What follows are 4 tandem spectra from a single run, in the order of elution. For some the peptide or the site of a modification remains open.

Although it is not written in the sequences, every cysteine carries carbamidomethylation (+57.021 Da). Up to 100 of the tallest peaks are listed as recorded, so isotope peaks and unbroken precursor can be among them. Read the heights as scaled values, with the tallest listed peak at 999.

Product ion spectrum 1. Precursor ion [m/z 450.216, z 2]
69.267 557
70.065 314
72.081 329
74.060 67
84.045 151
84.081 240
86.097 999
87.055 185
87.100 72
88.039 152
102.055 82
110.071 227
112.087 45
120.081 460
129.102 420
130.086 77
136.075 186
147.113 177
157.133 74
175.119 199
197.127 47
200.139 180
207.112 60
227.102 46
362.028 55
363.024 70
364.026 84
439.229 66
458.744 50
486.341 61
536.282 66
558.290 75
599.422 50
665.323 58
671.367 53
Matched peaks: none made
Candidates: not identified

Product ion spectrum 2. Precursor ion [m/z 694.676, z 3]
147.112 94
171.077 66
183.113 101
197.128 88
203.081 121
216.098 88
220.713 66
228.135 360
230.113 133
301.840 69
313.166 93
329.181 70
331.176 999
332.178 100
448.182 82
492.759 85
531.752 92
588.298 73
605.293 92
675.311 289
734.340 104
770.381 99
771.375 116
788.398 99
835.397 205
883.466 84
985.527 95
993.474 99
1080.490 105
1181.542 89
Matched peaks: none made
Candidates: unassigned

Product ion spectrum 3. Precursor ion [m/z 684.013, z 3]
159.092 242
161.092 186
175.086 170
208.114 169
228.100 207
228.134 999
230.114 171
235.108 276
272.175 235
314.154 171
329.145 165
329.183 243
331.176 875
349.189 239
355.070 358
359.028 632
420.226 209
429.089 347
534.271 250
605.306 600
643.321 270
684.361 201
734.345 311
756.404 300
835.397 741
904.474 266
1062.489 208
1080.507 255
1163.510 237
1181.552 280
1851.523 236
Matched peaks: none made
Candidates: no reliable match

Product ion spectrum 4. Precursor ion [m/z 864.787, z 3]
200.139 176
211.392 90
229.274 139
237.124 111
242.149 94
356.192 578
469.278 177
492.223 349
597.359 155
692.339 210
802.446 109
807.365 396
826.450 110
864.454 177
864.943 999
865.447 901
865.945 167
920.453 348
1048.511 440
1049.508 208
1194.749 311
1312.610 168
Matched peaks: none made
Candidates: no peptide assigned

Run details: This one is from Caenorhabditis elegans. The study asks how C. elegans encodes a learned salt concentration, and seeks neuronal targets of the kinase PKC-1. Neuron-specific proteins were biotinylated by pan-neuronal TurboID and enriched with streptavidin. Total and phosphopeptide profiles were then compared between pkc-1 loss-of-function mutants and worms expressing gain-of-function pkc-1 pan-neuronally, in triplicate. The sample: material: whole animals, neuronal proteins labelled by TurboID; genotype: pkc-1(nj3) loss of function; pan-neuronal TurboID; time: young adult; extract: streptavidin-enriched proteins, total peptides. The peptides result from digestion with trypsin. Spectra were acquired by HCD fragmentation; the instrument was Q Exactive HF.